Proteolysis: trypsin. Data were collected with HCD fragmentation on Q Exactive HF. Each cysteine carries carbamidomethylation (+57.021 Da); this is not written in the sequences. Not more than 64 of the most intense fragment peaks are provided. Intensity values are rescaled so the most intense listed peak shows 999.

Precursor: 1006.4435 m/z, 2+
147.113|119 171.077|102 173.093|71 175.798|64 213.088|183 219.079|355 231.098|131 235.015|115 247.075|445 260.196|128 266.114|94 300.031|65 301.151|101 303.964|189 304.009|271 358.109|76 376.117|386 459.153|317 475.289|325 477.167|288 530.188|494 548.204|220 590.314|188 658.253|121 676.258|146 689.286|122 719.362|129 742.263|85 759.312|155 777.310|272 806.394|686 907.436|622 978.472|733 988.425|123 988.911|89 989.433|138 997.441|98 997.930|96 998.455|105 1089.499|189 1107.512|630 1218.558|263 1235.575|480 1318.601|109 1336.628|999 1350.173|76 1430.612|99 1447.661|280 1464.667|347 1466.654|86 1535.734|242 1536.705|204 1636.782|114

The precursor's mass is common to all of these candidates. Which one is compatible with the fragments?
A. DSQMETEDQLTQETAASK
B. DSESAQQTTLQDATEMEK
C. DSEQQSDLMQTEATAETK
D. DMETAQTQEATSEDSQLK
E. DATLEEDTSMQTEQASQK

Select D (DMETAQTQEATSEDSQLK). Ion matches (b and y): 1 for A, 1 for B, 2 for C, 20 for D and 1 for E.

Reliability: 99%
Marked peaks: y1 = 147.113; int(TA) = 173.093; int(ET-H2O) = 213.088; a2 = 219.079; int(ET) = 231.098; b2 = 247.075; y2 = 260.196; int(TAQ) = 301.151; b3-H2O = 358.109; b3 = 376.117; b4-H2O = 459.153; y4 = 475.289; b4 = 477.167; b5-H2O = 530.188; b5 = 548.204; y5 = 590.314; b6-H2O = 658.253; b6 = 676.258; y6 = 719.362; b7-H2O = 759.312; b7 = 777.310; y7 = 806.394; y8 = 907.436; y9 = 978.472; precursor-H2O++ = 997.441; precursor-NH3++ = 997.930; y10-H2O = 1089.499; y10 = 1107.512; y11-NH3 = 1218.558; y11 = 1235.575; y12-H2O = 1318.601; y12 = 1336.628; y13-NH3 = 1447.661; y13 = 1464.667; y14 = 1535.734; y15 = 1636.782